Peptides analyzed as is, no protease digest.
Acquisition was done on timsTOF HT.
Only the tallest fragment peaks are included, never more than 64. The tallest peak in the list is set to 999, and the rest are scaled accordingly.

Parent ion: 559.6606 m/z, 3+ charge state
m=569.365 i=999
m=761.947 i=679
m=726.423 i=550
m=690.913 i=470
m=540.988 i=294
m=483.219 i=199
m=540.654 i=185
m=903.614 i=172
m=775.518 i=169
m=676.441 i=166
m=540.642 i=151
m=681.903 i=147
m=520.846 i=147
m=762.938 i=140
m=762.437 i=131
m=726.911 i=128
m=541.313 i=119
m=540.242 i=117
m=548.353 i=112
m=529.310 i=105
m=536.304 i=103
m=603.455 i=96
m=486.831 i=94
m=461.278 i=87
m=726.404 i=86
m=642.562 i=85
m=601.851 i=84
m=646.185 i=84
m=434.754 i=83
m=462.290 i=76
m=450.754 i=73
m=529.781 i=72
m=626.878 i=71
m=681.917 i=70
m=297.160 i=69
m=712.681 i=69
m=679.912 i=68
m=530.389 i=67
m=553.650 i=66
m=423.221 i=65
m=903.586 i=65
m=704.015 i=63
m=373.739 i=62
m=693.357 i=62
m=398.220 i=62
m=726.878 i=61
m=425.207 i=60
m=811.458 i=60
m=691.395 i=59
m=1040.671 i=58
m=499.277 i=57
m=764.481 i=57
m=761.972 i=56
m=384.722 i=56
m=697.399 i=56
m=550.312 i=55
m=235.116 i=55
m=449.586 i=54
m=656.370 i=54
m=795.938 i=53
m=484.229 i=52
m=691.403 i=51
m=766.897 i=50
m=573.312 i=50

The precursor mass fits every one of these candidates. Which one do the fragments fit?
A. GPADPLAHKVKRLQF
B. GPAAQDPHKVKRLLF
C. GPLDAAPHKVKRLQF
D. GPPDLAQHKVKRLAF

B fits best.

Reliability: 0.99
What each peak is: {"b4": 297.160, "b5": 425.207, "internal-PAAQD": 483.219, "y8^2": 520.846, "b6": 540.242, "y14^3": 540.654, "y14^3 iso1": 540.988, "y4": 548.353, "parent-H2O^3": 553.650, "y9^2": 569.365, "y10^2": 626.878, "y5": 676.441, "y11-H2O^2": 681.903, "y11^2": 690.913, "b13-NH3^2": 691.395, "y12^2": 726.423, "y13^2": 761.947, "y6": 775.518, "y7": 903.614, "y8": 1040.671}